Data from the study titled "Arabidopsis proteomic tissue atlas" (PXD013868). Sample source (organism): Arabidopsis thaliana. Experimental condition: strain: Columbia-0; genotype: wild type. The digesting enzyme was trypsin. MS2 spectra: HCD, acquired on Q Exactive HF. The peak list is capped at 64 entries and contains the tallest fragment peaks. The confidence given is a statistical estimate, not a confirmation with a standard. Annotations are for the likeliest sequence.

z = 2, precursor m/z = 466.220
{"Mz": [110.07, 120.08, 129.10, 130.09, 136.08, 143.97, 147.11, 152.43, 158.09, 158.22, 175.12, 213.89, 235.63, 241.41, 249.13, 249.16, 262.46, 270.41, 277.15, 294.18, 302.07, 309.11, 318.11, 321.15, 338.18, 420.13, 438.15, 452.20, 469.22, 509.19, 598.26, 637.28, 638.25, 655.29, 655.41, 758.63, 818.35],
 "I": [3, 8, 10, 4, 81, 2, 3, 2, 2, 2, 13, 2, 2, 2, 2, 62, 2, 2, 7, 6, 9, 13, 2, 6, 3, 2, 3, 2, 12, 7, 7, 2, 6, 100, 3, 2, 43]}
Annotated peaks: 175.12 -> y1 +R, 338.18 -> y2 +Y, 469.22 -> y3 +M, 598.26 -> y4 +E, 655.29 -> y5 +G, 818.35 -> y6 +Y, 277.15 -> b2 +LY, 158.09 -> y1-NH3, 321.15 -> y2-NH3, 452.20 -> y3-NH3, 637.28 -> y5-H2O, 249.16 -> a2, 318.11 -> GEM internal, 136.08 -> imm(Y)
First choice: LYGEMYR
Est. probability: 99%
Also possible: none in contention
Modifications: none | Formula: C42H62N10O12S | Calculated monoisotopic mass: 930.4269 Da | Intensity explained: 78% | Bonds covered: 6 of 6 | Observed mass: 930.425 Da | Stretches of unproven order: none